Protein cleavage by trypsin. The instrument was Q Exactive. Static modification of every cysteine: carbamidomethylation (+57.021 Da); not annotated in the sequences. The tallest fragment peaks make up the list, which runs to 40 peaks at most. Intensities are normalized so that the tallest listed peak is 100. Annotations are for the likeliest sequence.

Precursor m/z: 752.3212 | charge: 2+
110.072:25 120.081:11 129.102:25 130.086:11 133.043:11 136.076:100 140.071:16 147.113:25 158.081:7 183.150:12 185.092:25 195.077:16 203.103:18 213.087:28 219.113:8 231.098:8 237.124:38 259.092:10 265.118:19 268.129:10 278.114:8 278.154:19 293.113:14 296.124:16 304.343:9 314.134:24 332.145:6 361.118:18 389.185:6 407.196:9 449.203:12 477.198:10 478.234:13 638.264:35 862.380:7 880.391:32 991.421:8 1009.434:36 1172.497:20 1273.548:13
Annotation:
129.102  y1-H2O
130.086  y1-NH3
133.043  imm(C(cam))
136.076  imm(Y)
147.113  y1
203.103  a2
213.087  b2-H2O
231.098  b2
237.124  internal TY-CO
259.092  internal EE
265.118  internal TY
278.154  y2
293.113  internal YE
314.134  b3-H2O
332.145  b3
361.118  internal CAE
389.185  y3-H2O
407.196  y3
477.198  b4-H2O
478.234  y4
638.264  y5
862.380  y7-H2O
880.391  y7
991.421  y8-H2O
1009.434  y8
1172.497  y9
1273.548  y10
Assignment: ETTYEEICAEMK (confidence 99%)
PTMs: only the fixed ones; Formula: C62H98N14O25S2; Theoretical neutral mass: 1502.6269 Da; Matched intensity: 77%; Backbone bonds with an ion: 9 of 11; Observed mass: 1502.628 Da; Order not shown by the fragments: E1-T2, E6-I7